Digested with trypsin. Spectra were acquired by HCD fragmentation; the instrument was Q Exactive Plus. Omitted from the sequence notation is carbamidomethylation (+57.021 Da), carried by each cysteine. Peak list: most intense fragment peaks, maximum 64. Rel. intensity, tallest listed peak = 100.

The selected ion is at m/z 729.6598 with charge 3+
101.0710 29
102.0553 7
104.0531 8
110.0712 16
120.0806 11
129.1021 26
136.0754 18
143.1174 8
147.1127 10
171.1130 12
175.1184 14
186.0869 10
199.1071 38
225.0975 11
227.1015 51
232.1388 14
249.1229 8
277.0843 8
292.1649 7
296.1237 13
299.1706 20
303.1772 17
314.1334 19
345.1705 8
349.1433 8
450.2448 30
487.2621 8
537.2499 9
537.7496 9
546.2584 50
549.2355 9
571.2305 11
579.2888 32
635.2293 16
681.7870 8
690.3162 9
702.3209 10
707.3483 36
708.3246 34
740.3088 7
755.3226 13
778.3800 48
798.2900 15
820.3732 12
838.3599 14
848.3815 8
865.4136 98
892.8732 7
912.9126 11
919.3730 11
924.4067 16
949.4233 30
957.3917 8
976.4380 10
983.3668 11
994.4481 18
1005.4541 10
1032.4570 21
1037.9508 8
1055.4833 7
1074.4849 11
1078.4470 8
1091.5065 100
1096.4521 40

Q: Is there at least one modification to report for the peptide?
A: Yes. Modification(s): oxidation on M9.

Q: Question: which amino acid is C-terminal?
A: The residue is arginine (R).

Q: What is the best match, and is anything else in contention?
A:
1. IGQYKDDEM[Oxidation]PESAQEFAGR (0.99)

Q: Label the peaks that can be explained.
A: 175.1184 y1+ +R; 232.1388 y2+ +G; 303.1772 y3+ +A; 450.2448 y4+ +F; 579.2888 y5+ +E; 707.3483 y6+ +Q; 778.3800 y7+ +A; 865.4136 y8+ +S; 994.4481 y9+ +E; 1091.5065 y10+ +P; 546.2584 y10++; 171.1130 b2+ +IG; 299.1706 b3+ +Q; 820.3732 b7+; 949.4233 b8+ +E; 1096.4521 b9+ +M[Oxidation]; 690.3162 y6-NH3+; 345.1705 y6-H2O++; 848.3815 y8-NH3+; 976.4380 y9-H2O+; 1074.4849 y10-NH3+; 537.2499 y10-H2O++; 537.7496 y10-NH3++; 1032.4570 b9-CH4SO+; 1078.4470 b9-H2O+; 143.1174 a2+; 708.3246 precursor-CH4SO+++; 186.0869 int GQ; 199.1071 int PE-CO; 227.1015 int PE; 277.0843 int EM[Oxidation]; 292.1649 int YK; 296.1237 int PES-H2O; 314.1334 int PES; 101.0710 immonium Q; 102.0553 immonium E; 104.0531 immonium M; 120.0806 immonium F; 136.0754 immonium Y

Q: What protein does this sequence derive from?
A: Glutamine-dependent NAD(+) synthetase (Mp_6g02650, A0AAF6BMU8), residues 395 to 413; the same sequence is also encoded elsewhere (other genes: 1).

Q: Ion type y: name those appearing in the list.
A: y1, y2, y3, y4, y5, y6, y7, y8, y9 and y10.

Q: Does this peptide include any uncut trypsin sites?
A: The number of missed sites is 1: after K5.